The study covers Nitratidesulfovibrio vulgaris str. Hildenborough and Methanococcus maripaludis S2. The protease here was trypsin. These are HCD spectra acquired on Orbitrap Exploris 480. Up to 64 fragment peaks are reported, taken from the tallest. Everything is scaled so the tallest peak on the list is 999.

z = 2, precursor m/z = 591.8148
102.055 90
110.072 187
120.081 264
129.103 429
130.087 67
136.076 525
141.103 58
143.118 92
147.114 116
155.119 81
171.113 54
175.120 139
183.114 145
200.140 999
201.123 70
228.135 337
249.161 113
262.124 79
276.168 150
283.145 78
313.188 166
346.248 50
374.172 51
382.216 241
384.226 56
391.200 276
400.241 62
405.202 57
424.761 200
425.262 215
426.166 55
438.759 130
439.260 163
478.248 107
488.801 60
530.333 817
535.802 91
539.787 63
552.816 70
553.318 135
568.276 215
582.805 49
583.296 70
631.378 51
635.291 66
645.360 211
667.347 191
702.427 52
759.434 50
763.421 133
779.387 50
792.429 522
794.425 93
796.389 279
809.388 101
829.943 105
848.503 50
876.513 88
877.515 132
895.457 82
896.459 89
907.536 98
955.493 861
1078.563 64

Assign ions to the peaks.
F immonium	120.081
y1-H2O	129.103
y1-NH3	130.087
Y immonium	136.076
y1	147.114
a2	200.140
y2-NH3	201.123
b2	228.135
internal PSK	313.188
y3	346.248
b3-NH3	374.172
internal PSKA	384.226
b3	391.200
internal YFD	426.166
y8 2+	478.248
y5	530.333
precursor-H2O 2+	582.805
precursor-NH3 2+	583.296
b5-H2O	635.291
y6	645.360
y7	792.429
y8	955.493

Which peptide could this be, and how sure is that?
NLYFDPSKAK
Est. probability: 99%

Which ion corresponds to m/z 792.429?
The identity of the m/z 792.429 peak is y7: the last 7 residues (FDPSKAK), charge 1+.

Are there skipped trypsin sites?
1, located after K8.

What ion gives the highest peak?
For m/z 200.140, the assignment is a2: the first 2 residues (NL), charge 1+, minus CO.

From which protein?
ATP-dependent 6-phosphofructokinase (pfkA, Q72AD6, Nitratidesulfovibrio vulgaris), residues 69 to 78.